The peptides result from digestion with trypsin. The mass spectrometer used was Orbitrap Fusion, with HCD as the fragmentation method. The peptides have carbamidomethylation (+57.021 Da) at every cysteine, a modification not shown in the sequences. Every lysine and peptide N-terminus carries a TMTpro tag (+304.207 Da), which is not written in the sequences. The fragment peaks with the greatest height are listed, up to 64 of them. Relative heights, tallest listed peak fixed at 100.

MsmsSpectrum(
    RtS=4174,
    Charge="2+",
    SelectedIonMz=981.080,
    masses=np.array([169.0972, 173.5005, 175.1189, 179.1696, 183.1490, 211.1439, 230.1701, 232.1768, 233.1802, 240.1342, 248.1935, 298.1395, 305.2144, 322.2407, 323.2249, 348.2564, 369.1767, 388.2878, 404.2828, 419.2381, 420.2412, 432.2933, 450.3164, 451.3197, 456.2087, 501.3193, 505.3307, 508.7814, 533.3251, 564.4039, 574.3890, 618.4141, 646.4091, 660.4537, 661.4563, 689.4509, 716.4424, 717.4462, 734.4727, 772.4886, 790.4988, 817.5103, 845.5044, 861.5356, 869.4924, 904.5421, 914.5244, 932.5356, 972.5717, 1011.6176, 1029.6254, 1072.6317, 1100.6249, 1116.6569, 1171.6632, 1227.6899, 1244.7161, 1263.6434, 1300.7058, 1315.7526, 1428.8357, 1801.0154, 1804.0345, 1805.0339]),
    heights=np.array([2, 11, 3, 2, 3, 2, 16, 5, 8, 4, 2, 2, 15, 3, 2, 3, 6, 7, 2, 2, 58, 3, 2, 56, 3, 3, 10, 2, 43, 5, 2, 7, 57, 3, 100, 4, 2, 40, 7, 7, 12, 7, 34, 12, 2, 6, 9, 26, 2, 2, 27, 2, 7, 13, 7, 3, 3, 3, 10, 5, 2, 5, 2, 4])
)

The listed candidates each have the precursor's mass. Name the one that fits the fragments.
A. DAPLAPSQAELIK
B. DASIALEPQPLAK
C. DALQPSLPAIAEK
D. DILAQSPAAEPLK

D
Matched fragment ions of the b and y series: 4 for A, 2 for B, 2 for C and 19 for D.

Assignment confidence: very strong, 99%
What each peak is: {"internal PA": 169.0972, "internal PL-CO": 183.1490, "internal PL": 211.1439, "internal PAA": 240.1342, "internal AEP": 298.1395, "whole tag": 305.2144, "internal PAAE": 369.1767, "b(1)": 420.2412, "y(1)": 451.3197, "a(2)": 505.3307, "b(2)": 533.3251, "y(2)": 564.4039, "a(3)": 618.4141, "b(3)": 646.4091, "y(3)": 661.4563, "a(4)": 689.4509, "b(4)": 717.4462, "y(4)-H2O": 772.4886, "y(4)": 790.4988, "a(5)": 817.5103, "b(5)": 845.5044, "y(5)": 861.5356, "a(6)": 904.5421, "b(6)-H2O": 914.5244, "b(6)": 932.5356, "precursor-NH3²⁺": 972.5717, "y(7)-H2O": 1011.6176, "y(7)": 1029.6254, "a(8)": 1072.6317, "b(8)": 1100.6249, "y(8)": 1116.6569, "b(9)": 1171.6632, "y(9)-NH3": 1227.6899, "y(9)": 1244.7161, "b(10)": 1300.7058, "y(10)": 1315.7526, "y(11)": 1428.8357}